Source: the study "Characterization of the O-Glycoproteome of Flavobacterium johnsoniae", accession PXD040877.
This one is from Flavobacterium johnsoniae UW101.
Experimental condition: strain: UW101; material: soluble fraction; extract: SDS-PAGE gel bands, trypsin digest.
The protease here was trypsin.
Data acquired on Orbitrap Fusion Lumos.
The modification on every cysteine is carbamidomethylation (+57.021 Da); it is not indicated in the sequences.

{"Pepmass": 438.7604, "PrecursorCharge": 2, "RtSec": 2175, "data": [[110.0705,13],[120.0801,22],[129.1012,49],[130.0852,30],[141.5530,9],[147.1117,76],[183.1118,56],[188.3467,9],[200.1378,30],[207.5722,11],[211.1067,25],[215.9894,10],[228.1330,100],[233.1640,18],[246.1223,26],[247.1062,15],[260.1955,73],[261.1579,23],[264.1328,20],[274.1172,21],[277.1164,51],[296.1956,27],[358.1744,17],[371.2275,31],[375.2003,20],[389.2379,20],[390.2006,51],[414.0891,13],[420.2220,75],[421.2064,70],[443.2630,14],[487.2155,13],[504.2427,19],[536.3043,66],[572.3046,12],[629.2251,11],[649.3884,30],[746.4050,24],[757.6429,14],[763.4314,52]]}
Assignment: INIFEIK - likely, 75%; or LNIFEIK - long shot, 20%
The sequence fits with Ile and with Leu.
Observed mass: 875.506 Da
Peak identities for the first candidate:
147.1117  y1 +K
260.1955  y2 +I
389.2379  y3 +E
536.3043  y4 +F
649.3884  y5 +I
763.4314  y6 +N
228.1330  b2 +IN
129.1012  y1-H2O
130.0852  y1-NH3
371.2275  y3-H2O
746.4050  y6-NH3
211.1067  b2-NH3
200.1378  a2
233.1640  int(IF-CO)
261.1579  int(IF)
277.1164  int(FE)
375.2003  int(NIF)
390.2006  int(IFE)
504.2427  int(NIFE)
120.0801  immonium F